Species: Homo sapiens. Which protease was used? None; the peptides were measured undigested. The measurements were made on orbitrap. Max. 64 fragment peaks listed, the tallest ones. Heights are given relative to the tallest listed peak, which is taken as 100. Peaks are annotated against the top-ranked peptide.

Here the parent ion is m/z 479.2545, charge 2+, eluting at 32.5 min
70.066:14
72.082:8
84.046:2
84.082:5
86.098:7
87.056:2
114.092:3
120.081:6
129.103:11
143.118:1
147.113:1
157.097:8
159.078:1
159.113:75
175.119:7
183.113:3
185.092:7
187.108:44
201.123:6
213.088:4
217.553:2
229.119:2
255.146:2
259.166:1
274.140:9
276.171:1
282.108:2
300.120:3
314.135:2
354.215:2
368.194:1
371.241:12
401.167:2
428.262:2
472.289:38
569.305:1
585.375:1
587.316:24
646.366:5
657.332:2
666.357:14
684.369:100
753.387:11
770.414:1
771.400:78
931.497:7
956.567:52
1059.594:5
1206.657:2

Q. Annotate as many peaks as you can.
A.
70.066,imm(P)
72.082,imm(V)
157.097,int(SP-CO)
159.113,a2
175.119,y1
185.092,int(SP)
187.108,b2
213.088,int(PD)
274.140,b3
282.108,int(SPD-H2O)
300.120,int(SPD)
314.135,int(PDT)
354.215,y3-NH3
371.241,y3
401.167,int(SPDT)
472.289,y4
569.305,y5-H2O
587.316,y5
666.357,y6-H2O
684.369,y6
753.387,y7-H2O
771.400,y7

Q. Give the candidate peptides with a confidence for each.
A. SVSPDTPVR - near certain
Probable co-eluting peptide: EVFKGIDNRTQK (3+), giving y1 147.113, b2 229.119, y5 646.366, y8 931.497, y9 1059.594, y10 1206.657